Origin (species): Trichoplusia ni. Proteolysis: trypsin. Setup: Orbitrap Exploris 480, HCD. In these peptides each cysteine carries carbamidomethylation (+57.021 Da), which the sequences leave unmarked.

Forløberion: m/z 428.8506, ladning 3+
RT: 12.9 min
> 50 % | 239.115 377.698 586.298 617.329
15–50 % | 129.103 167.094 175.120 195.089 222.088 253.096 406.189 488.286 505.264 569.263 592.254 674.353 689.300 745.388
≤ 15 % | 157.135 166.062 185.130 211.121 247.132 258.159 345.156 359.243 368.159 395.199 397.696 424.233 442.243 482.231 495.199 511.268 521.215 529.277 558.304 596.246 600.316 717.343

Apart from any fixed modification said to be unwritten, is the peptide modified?
No.

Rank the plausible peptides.
DHAGNTPADCAR
Est. probability: 0.99

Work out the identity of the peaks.
175.120: y1 +R, 406.189: y3 +CA, 521.215: y4 +D, 592.254: y5 +A, 689.300: y6 +P, 345.156: y6 2+, 253.096: b2 +DH, 495.199: b5 +AGN, 596.246: b6 +T, 195.089: y3-NH3 2+

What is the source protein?
ARF GTPase-activating protein GIT2 (LOC113504452, A0A7E5WQB4), residues 197 to 208.

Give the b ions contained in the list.
b2, b5 and b6.

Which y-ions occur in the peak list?
y1, y3, y4, y5 and y6.

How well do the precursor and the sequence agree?
Calc. m/z 428.8510, error -1.0 ppm.